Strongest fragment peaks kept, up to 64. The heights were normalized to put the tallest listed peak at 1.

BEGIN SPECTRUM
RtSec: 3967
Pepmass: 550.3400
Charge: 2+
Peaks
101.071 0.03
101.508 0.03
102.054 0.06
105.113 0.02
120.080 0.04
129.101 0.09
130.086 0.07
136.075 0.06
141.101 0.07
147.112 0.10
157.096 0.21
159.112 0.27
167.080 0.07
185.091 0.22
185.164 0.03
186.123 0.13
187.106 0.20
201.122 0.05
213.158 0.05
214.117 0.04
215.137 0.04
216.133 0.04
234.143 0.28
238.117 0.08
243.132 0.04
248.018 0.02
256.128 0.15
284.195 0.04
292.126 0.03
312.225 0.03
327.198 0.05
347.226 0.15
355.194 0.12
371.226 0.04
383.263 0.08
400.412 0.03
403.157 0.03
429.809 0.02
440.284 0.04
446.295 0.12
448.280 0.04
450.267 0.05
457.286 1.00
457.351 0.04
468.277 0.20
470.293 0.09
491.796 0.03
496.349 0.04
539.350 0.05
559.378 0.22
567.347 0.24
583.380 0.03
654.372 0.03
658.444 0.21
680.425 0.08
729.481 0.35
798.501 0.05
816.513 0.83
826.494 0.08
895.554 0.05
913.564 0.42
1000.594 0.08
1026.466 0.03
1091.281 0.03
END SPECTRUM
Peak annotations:
mz,ion
457.286,y9 2+
816.513,y8
913.564,y9
729.481,y7
234.143,y2
159.112,a2
567.347,internal-PSAVLV
185.091,internal-SP
559.378,y5
157.096,internal-SP-CO
658.444,y6
187.106,b2
468.277,internal-PSAVL
256.128,internal-PSA
347.226,y3
446.295,y4
355.194,internal-PSAV
147.112,y1
129.101,y1-H2O
1000.594,y10
383.263,internal-AVLV
238.117,internal-PSA-H2O
167.080,internal-SP-H2O
130.086,y1-NH3
798.501,y8-H2O
213.158,internal-VL
895.554,y9-H2O
201.122,internal-IS
448.280,y9-H2O 2+
371.226,internal-SAVL
216.133,y2-H2O
284.195,internal-AVL
312.225,internal-VLV
491.796,y10-H2O 2+
185.164,internal-VL-CO
654.372,b7
Best match: VSPSAVLVISK [very high, 99%]
Mods: none; Molecular formula: C50H90N12O15; Calculated monoisotopic mass: 1098.6649 Da; Precursor error: +0.5 ppm; Intensity explained: 83%; Backbone bonds with an ion: 10 of 10; Protein: Sporulation protein (GXM18_01905, A0ABX6J2P5); Precursor neutral mass: 1098.665 Da

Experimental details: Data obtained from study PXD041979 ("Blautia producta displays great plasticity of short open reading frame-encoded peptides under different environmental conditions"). Material from Blautia producta ATCC 27340 = DSM 2950 was analysed. Recorded for this sample: strain: DSM 2950; genome: CP039126; material: cells; time: exponential phase; medium: YCFA; extract: low-molecular-weight fraction, basic depletion (ACN/TEAB). The digestion used trypsin. The spectra were recorded with HCD fragmentation.